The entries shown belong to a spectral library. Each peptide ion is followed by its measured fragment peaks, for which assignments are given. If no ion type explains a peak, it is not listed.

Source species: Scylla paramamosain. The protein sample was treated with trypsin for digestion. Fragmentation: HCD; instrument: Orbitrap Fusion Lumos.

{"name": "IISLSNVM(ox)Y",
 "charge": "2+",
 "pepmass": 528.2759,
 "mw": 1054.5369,
 "mz_array": [136.076,182.081,199.181,227.175,265.118,296.197,301.151,314.208,329.117,402.198],
 "intensity_array": [36,23,100,30,36,17,22,12,32,11],
 "ion": ["immonium Y","y1","a2","b2","y2-CH4SO","b3-H2O","SNV internal","b3","y2","SLSN internal"]}
Probability: 99%

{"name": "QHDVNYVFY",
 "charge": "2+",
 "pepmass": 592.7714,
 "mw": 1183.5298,
 "mz_array": [110.071,120.081,136.076,182.081,248.114,249.098,253.093,266.125,329.149,363.141,364.125,381.152,462.209,463.194,480.221,576.252,577.236,729.331,739.315,740.299,757.326],
 "intensity_array": [15,100,53,27,7,15,6,7,18,8,19,8,5,12,5,15,23,6,14,16,17],
 "ion": ["immonium H","immonium F","immonium Y","y1","b2-H2O","b2-NH3","HD internal","b2","y2","b3-H2O","b3-NH3","b3","b4-H2O","b4-NH3","b4","b5-H2O","b5-NH3","a6","b6-H2O","b6-NH3","b6"]}
Probability: 99%